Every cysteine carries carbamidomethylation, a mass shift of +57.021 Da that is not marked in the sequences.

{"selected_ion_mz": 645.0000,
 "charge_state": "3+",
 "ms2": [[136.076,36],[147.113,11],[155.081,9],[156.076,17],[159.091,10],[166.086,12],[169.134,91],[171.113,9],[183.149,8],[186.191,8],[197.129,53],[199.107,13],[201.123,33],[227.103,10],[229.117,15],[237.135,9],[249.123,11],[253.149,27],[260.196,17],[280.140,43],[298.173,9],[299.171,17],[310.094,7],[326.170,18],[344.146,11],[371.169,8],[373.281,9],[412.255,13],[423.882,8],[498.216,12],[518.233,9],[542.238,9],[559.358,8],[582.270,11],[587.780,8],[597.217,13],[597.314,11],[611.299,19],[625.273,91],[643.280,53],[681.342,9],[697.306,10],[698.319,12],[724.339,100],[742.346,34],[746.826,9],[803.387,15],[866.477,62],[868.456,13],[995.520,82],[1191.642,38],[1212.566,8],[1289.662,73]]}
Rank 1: (carb)-VHFDTVPVEGSYWILK
Confidence: 0.85
Other contenders: n/a
PTMs: carbamylation on the N-terminus
Molecular formula: C92H133N21O25
Cleavages seen: 10 of 15
Source protein: Lipocalin/cytosolic fatty-acid binding domain-containing protein (NEMVEDRAFT_v1g170611, A7SH61)
Precursor neutral mass: 1931.978 Da
What each peak is: imm(Y) (136.076), y1 (147.113), imm(W) (159.091), int. VP-28 (169.134), int. VP (197.129), int. TV (201.123), int. VE (229.117), y2 (260.196), b2 (280.140), int. TVP (298.173), int. PVE (326.170), y3 (373.281), b4 (542.238), y4 (559.358), b5-18 (625.273), b5 (643.280), b6-18 (724.339), b6 (742.346), y7 (866.477), y8 (995.520), y10 (1191.642)

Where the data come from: Sample origin: Nematostella vectensis. Proteins were proteolysed with trypsin. Run on Q Exactive. Peaks come from MaxQuant's processed lists, in which most multiply charged fragments are given as 1+.